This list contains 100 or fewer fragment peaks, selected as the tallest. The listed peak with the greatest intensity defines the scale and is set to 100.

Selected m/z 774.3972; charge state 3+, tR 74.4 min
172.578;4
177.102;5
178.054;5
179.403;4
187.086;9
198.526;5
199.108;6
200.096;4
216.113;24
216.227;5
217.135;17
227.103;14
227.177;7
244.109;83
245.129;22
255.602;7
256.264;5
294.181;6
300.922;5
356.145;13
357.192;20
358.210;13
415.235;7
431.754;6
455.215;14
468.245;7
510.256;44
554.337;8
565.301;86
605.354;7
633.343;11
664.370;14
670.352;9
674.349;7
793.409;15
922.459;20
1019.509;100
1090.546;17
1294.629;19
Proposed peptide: GWILEAPFIGFAPEEVPSSFK
Probability: 99%
Modifications: none | Calculated mass: 2320.1780 Da | Explained intensity: 85% | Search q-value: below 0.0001 | Species: Gibberella zeae
Annotated peaks: 199.108 is int(PE-CO), 216.113 is a2, 217.135 is int(PF-CO), 227.103 is int(PE), 227.177 is int(IL), 244.109 is b2, 245.129 is int(PF), 294.181 is y2, 356.145 is int(PEE), 357.192 is b3, 415.235 is int(PFIG), 455.215 is int(PEEV), 468.245 is y4, 510.256 is y9++, 565.301 is y5, 633.343 is int(PFIGFA), 664.370 is y6, 670.352 is b6, 793.409 is y7, 922.459 is y8, 1019.509 is y9, 1090.546 is y10, 1294.629 is y12

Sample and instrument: The sample was prepared from Fusarium graminearum. Experimental condition: extract: stress granule-enriched fraction. Digest: trypsin. Instrument used: Q Exactive.